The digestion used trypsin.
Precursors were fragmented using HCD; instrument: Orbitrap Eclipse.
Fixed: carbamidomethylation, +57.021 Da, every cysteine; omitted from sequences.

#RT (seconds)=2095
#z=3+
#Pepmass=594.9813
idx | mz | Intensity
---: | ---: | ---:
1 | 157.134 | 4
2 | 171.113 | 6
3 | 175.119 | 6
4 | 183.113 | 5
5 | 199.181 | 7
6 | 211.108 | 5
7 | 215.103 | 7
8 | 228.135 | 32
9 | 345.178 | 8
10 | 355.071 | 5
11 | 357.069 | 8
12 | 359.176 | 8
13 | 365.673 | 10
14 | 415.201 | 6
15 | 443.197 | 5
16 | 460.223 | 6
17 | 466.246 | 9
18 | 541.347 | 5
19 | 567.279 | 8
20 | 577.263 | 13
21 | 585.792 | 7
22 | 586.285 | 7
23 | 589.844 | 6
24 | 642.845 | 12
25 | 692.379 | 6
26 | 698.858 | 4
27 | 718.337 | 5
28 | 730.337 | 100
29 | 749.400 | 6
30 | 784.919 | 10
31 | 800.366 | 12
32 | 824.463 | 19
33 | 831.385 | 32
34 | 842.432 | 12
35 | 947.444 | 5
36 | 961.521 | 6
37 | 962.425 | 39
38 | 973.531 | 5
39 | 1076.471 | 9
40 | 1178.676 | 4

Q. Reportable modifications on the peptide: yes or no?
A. No, nothing to report.

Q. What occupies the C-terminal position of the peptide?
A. Arginine, written R.

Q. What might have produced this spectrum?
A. VDANVSVHHPGEPLGVR (near certain)

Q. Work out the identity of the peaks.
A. y(1) at 175.119; b(2) at 215.103; y(5) at 541.347; b(6) at 586.285; y(12)++ at 642.845; y(13)++ at 692.379; y(14)++ at 749.400; y(15)++ at 784.919; y(8) at 824.463; y(16)++ at 842.432; y(9) at 961.521
Apparently also in the isolation window: LNMTPEEAER [z=2] - b(2) at 228.135; b(3) at 359.176; b(4) at 460.223; y(6) at 730.337; y(7) at 831.385; y(8) at 962.425; y(9) at 1076.471